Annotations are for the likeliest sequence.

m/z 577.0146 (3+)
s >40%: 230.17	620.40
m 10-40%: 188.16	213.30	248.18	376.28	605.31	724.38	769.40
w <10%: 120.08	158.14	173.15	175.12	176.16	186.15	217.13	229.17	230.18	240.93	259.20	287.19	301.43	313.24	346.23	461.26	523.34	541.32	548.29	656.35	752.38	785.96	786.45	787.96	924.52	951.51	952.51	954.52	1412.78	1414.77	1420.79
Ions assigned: 120.08 = Imm-F | 230.17 = tag ion | 259.20 = a1 | 287.19 = b1 | 346.23 = a2 | 376.28 = y1 | 461.26 = b3 | 523.34 = y2 | 548.29 = b4 | 605.31 = b5 | 620.40 = y3 | 724.38 = a6 | 752.38 = b6
Candidate peptides:
1) [TMT6plex]-GSSSGFK[TMT6plex]PFK[TMT6plex] 0.99
Molecular formula: C72[13C]12H132N15[15N]3O20 | Monoisotopic mass: 1728.0179 Da | Precursor error: +2.4 ppm | Explained intensity: 54% | Backbone bonds with an ion: 8 of 9 | Species: Mus musculus | Measured neutral mass: 1728.022 Da

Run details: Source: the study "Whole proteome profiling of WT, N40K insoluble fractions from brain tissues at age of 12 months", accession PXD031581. The sample originates from Mus musculus. The sample: run type: fraction series; material: hippocampus; time: 12 months of age; extract: RIPA-insoluble fraction (8 M urea, 2% SDS); tmt mix: wild type and N40K transgenic; fraction: 34. The peptides result from digestion with trypsin. Mass spectrometer: Q Exactive HF. Fragmentation method: HCD.